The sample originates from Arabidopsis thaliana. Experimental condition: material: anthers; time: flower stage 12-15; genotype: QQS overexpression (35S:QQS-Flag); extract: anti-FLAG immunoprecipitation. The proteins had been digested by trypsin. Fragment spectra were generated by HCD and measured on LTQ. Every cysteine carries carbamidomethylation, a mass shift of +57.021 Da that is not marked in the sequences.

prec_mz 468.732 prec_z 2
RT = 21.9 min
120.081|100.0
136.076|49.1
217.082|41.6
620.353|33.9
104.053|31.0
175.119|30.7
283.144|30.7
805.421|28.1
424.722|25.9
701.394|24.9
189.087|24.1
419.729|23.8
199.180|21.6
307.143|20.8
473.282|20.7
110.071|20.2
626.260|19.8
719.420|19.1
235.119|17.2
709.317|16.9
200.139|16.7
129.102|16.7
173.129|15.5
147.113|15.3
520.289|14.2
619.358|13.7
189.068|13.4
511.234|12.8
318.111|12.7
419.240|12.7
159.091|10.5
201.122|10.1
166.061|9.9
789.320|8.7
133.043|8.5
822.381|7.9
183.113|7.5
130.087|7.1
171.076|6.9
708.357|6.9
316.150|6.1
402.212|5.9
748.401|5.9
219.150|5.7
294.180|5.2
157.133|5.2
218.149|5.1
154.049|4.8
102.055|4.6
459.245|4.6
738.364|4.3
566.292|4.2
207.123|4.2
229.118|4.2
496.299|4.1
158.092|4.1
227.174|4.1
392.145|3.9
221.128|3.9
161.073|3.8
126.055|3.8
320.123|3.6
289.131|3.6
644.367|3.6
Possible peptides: {"MGEVTPFR": "almost certain, 99%"}
PTMs: none; Elemental formula: C41H65N11O12S; Theoretical neutral mass: 935.4535 Da; Explained intensity: 30%; Bonds covered: 6 of 7; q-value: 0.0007; Measured neutral mass: 935.449 Da; Specificity: one end was not made by the enzyme
Peak assignments:
ion	m/z
Imm-E	102.055
Imm-M	104.053
Imm-F	120.081
y1-NH3	158.092
a2	161.073
y1	175.119
b2	189.068
b3	318.111
y3-NH3	402.212
y3	419.240
y4	520.289
y5	619.358
y6	748.401
y7	805.421